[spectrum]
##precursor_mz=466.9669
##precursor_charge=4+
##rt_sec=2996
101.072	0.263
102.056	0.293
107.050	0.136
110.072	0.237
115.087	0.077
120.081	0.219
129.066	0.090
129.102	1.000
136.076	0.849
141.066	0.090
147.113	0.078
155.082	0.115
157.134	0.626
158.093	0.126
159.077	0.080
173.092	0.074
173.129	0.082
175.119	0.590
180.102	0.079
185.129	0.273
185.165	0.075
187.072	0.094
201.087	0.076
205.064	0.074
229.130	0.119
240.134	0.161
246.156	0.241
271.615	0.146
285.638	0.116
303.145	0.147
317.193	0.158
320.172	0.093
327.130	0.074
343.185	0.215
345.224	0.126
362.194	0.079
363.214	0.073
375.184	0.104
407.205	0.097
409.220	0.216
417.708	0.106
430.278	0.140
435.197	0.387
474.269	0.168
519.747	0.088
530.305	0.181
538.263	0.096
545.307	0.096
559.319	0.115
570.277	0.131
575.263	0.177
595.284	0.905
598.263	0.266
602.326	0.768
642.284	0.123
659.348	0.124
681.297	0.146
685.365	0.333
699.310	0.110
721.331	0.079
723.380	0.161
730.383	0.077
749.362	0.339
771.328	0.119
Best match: YRDYTQADEKGEYAR
How sure: 99%
Formula: C80H117N23O29 | Precursor mass error: -0.1 ppm | Matched intensity: 42% | Bond coverage: 11 of 14 | Protein: Type III restriction enzyme (BB0913, A0A0H3LRK7) | Protein positions: 436-450 | Species: Bordetella bronchiseptica | Measured neutral mass: 1863.838 Da | Residues whose order the peaks leave open: Y1-R2, A7-E9
What each peak is: 101.072 is immonium Q; 102.056 is immonium E; 136.076 is immonium Y; 158.093 is y1-NH3; 175.119 is y1; 229.130 is y2-NH3; 246.156 is y2; 303.145 is b2-NH3; 320.172 is b2; 362.194 is y6++; 407.205 is a3; 409.220 is y3; 417.708 is y7-H2O++; 435.197 is b3; 519.747 is y9++; 538.263 is y4; 575.263 is y10-NH3++; 595.284 is y5; 598.263 is b4; 681.297 is b5-H2O; 699.310 is b5; 723.380 is y6

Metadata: Organism of origin: Bordetella bronchiseptica. The sample: material: cells; medium: Stainer-Scholte medium. Digest: trypsin. Measurements were performed with Q Exactive as the instrument.